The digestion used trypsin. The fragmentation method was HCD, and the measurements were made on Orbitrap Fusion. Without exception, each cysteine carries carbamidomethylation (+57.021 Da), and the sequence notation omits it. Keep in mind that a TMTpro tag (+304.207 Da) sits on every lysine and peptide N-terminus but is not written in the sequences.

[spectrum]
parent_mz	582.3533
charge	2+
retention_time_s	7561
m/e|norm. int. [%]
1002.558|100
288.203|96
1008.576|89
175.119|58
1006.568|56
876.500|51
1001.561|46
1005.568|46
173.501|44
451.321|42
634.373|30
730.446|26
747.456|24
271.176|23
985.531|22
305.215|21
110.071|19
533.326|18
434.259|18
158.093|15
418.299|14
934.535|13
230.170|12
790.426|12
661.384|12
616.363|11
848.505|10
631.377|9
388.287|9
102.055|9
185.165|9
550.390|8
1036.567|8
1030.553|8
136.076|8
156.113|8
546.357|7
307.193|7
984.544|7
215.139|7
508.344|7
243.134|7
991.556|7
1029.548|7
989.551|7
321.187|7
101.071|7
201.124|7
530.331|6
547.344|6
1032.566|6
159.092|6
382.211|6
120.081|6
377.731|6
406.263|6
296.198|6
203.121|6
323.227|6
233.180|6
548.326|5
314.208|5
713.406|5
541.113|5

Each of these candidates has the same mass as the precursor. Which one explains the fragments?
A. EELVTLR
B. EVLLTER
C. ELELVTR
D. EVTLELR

D

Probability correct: 99%
Peak annotations:
175.12: y1 +R
288.20: y2 +L
530.33: y4 +LE
631.38: y5 +T
730.45: y6 +V
434.26: b1 +E
533.33: b2 +V
634.37: b3 +T
747.46: b4 +L
876.50: b5 +E
158.09: y1-17
271.18: y2-17
616.36: b3-18
406.26: a1
848.51: a5
296.20: internal-VTL-18
314.21: internal-VTL
102.06: imm E
305.22: whole tag